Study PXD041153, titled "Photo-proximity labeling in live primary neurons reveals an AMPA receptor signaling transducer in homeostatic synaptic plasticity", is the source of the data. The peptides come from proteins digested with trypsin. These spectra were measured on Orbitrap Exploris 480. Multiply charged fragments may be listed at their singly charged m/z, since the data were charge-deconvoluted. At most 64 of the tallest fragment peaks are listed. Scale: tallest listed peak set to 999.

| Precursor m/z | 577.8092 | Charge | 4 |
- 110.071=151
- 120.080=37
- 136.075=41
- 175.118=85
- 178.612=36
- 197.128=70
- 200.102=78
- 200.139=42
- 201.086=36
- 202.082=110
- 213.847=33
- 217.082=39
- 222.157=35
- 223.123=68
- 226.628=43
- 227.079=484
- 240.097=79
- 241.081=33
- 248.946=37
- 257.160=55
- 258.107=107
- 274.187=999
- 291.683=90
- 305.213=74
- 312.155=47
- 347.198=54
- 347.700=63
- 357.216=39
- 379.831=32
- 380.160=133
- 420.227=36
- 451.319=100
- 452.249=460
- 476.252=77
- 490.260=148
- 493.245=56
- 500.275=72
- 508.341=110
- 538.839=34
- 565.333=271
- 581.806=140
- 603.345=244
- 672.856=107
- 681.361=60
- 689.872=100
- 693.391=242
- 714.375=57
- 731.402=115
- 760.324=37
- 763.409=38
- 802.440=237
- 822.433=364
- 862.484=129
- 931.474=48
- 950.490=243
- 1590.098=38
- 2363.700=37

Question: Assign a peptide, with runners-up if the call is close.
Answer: (tmtpro)-M(ox)IQEQISNLEAQITDVR, high

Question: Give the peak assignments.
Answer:
175.118: y1
200.102: internal-AQ
201.086: internal-EA
202.082: internal-SN
217.082: internal-TD
240.097: internal-QE-H2O
257.160: y2-NH3
258.107: internal-QE
274.187: y2
305.213: tag ion
452.249: b1
490.260: y4
565.333: b2
603.345: y5
693.391: b3
714.375: y6-NH3
731.402: y6
802.440: y7
822.433: b4
931.474: y8
950.490: b5

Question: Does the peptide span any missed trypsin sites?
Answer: No, none.

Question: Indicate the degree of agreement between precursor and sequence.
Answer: The calculated m/z equals 577.8089; accordingly, the error equals +0.5 ppm.

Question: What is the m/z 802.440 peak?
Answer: Peak m/z 802.440 -> y7: the last 7 residues (AQITDVR), charge 1+.

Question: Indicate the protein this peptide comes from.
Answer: Keratin, type I cytoskeletal 9 (KRT9, P35527, Homo sapiens), residues 411 to 427.